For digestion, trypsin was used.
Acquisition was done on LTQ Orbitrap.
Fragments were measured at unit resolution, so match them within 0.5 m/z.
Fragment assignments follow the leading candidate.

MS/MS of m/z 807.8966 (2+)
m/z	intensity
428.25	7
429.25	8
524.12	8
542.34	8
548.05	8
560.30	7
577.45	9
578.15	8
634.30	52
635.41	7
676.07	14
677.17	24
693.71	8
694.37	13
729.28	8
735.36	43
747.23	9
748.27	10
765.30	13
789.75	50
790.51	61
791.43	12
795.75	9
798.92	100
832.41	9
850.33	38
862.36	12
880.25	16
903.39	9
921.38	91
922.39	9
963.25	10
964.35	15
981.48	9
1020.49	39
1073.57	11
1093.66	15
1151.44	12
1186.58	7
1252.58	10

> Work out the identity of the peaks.
634.30,y5
735.36,y6 +T
850.33,y7 +D
921.38,y8 +A
1020.49,y9 +V
1151.44,y10 +M
1252.58,y11 +T
694.37,b6
765.30,b7 +A
880.25,b8 +D
981.48,b9 +T
832.41,y7-H2O
903.39,y8-H2O
578.15,b5-NH3
677.17,b6-NH3
747.23,b7-H2O
748.27,b7-NH3
862.36,b8-H2O
964.35,b9-NH3
798.92,precursor-H2O++
635.41,y5 M+1
922.39,y8 M+1

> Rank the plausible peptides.
QSFTMVADTPENLR(+6.02) [0.99]

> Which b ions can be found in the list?
b6, b7, b8 and b9.

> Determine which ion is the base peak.
You are looking at precursor-H2O++ at m/z 798.92, which corresponds to the whole peptide after loss of water.

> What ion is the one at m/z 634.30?
You are looking at y5 at m/z 634.30, which corresponds to the last 5 residues (PENLR), charge 1+.